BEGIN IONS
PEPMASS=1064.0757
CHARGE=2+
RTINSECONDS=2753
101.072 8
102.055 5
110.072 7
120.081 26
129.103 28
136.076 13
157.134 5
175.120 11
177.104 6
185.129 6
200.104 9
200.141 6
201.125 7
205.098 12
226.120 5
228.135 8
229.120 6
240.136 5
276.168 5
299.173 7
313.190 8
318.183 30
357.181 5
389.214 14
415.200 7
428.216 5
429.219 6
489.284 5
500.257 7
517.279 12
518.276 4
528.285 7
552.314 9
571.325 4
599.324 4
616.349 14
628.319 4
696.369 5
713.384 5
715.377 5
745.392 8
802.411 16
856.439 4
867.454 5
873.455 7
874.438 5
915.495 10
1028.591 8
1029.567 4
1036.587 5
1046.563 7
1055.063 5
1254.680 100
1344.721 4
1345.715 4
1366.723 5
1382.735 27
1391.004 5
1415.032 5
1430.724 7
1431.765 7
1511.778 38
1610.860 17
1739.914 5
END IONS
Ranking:
1. GFLAQVEQPELLSYYITR	probable, 90%
PTMs: none | Formula: C99H151N23O29 | Calculated mass: 2126.1048 Da | Explained intensity: 76% | Bonds covered: 14 of 17 | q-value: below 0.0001 | Source protein: DNA primase (dnaG, Q72B49) | Position in protein: 387-404 | Organism: Nitratidesulfovibrio vulgaris | Order taken from the database: G1-F2, P9-E10, Y15-I16
Explained peaks: {"1254.680": "y10", "1511.778": "y12", "318.183": "b3", "1382.735": "y11", "120.081": "Imm-F", "1610.860": "y13", "802.411": "y6", "389.214": "b4", "616.349": "b6", "136.076": "Imm-Y", "205.098": "b2", "517.279": "b5", "175.120": "y1", "915.495": "y7", "200.104": "int AQ", "552.314": "y4", "313.190": "int LAQ", "745.392": "b7", "101.072": "Imm-Q", "228.135": "int QV", "1028.591": "y8", "873.455": "b8", "500.257": "b5-17", "201.125": "int LS", "299.173": "int AQV", "185.129": "int LA", "177.104": "a2", "200.141": "int QV-28", "229.120": "int VE", "715.377": "y5", "357.181": "int QVE", "102.055": "Imm-E", "489.284": "a5", "226.120": "int QP", "428.216": "int AQVE", "157.134": "int LA-28", "1055.063": "precursor-18^2+", "276.168": "y2", "599.324": "b6-17"}

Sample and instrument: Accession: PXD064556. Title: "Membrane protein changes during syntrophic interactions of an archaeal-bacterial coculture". Organisms in this study: Nitratidesulfovibrio vulgaris str. Hildenborough and Methanococcus maripaludis S2. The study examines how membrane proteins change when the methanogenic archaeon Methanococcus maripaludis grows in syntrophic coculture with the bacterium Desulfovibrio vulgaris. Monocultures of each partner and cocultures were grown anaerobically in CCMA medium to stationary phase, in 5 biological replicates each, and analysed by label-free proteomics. The sample: material: whole cells; medium: CCMA medium, anaerobic, 37 °C; time: stationary phase. Digestion was done with trypsin. Measured on Orbitrap Exploris 480 (HCD).